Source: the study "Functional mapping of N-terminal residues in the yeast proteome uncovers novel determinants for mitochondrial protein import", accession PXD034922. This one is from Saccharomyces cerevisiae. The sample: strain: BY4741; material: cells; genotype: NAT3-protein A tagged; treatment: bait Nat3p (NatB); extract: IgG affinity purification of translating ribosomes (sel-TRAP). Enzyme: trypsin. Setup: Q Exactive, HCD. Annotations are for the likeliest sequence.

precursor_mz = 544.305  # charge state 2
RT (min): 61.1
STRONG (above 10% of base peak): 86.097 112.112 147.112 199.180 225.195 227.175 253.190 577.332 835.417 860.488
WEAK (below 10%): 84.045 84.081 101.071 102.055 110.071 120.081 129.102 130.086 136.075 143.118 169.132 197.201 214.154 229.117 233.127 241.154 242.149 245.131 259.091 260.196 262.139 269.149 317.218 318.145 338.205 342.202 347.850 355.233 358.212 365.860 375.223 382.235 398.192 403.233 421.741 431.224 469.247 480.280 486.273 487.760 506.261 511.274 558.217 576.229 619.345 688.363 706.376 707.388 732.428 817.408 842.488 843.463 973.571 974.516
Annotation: nothing assigned
Likeliest peptide: no confident match
Observed mass: 1086.595 Da